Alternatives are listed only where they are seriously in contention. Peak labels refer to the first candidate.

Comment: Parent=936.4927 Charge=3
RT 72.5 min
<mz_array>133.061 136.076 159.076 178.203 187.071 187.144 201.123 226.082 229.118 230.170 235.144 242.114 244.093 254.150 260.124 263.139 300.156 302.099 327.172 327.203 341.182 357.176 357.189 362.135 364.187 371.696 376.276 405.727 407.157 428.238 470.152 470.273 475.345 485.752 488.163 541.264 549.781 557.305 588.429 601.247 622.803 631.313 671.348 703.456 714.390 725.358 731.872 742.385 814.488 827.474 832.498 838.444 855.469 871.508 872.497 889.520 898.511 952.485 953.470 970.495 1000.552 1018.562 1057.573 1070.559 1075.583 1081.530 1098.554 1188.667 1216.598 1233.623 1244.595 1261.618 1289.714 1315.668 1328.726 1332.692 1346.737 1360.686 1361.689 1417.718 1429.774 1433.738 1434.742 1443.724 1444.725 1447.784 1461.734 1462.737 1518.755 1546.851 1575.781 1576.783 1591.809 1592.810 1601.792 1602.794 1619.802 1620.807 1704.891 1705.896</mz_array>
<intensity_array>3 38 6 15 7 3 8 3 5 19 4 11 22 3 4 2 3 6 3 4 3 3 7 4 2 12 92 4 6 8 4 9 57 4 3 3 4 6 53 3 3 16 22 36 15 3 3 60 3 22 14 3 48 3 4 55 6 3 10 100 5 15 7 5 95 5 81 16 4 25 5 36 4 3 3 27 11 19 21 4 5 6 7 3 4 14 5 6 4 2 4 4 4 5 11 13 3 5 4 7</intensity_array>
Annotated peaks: y1 (376.276) | y2 (475.345) | y3 (588.429) | y4 (703.456) | y5 (832.498) | y6 (889.520) | y7 (1018.562) | y8 (1075.583) | y9 (1188.667) | y10 (1289.714) | y11 (1346.737) | y12 (1447.784) | y13 (1546.851) | b3 (357.189) | b4 (470.273) | b5 (557.305) | b6 (671.348) | b7 (742.385) | b7²⁺ (371.696) | b8 (855.469) | b8²⁺ (428.238) | b9 (970.495) | b9²⁺ (485.752) | b10 (1098.554) | b10²⁺ (549.781) | b11 (1261.618) | b11²⁺ (631.313) | b12 (1360.686) | b13 (1461.734) | b14 (1518.755) | b15 (1619.802) | b23²⁺ (1216.598) | y5-H2O (814.488) | y6-H2O (871.508) | y6-NH3 (872.497) | y7-H2O (1000.552) | y8-H2O (1057.573) | y11-H2O (1328.726) | y12-H2O (1429.774) | b6-H2O²⁺ (327.172) | b7-NH3 (725.358) | b8-NH3 (838.444) | b9-H2O (952.485) | b9-NH3 (953.470) | b10-NH3 (1081.530) | b10-NH3²⁺ (541.264) | b11-NH3 (1244.595) | b11-NH3²⁺ (622.803) | b13-H2O (1443.724) | b15-H2O (1601.792) | a7 (714.390) | a8 (827.474) | a10 (1070.559) | a11 (1233.623) | a12 (1332.692) | a13 (1433.738) | a15 (1591.809) | TG internal (159.076) | GE internal (187.071) | IS internal (201.123) | ID internal (229.118) | YV-CO internal (235.144) | TGT-H2O internal (242.114) | DQ internal (244.093) | TGT internal (260.124) | YV internal (263.139) | AID internal (300.156) | GED internal (302.099) | IDQ internal (357.176) | YVT internal (364.187) | DQY internal (407.157) | imm(Y) (136.076) | tag ion (230.170) | b12 13C (1361.689) | a13 13C (1434.742) | b13-H2O 13C (1444.725) | b13 13C (1462.737) | a15 13C (1592.810) | b15-H2O 13C (1602.794) | b15 13C (1620.807)
First choice: RAEISNAIDQYVTGTIGEGEDLVK[TMT6plex] (firm)
Modifications: a TMT 6/10/11-plex tag on K24
Chemical formula: C118[13C]4H200N31[15N]O43
Share of listed intensity explained: 94%
Cleavages seen: 21 of 23
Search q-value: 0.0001
Protein: Bifunctional purine biosynthesis protein ATIC (Atic, Q9CWJ9)
Location: 484-507
Taxon: Mus musculus
Observed mass: 2806.456 Da
Order taken from the database: R1-E3

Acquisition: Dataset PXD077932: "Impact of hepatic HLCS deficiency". The sample was taken from Mus musculus. Sample details: run type: fraction series; material: liver; genotype: Hlcs floxed; time: 24 h fasted; tmt mix: eGFP-injected control and iCre-injected Hlcs liver knockout; fraction: 18. Proteolysis was carried out with trypsin. The measurements used Orbitrap Fusion Lumos as the mass spectrometer and HCD for fragmentation.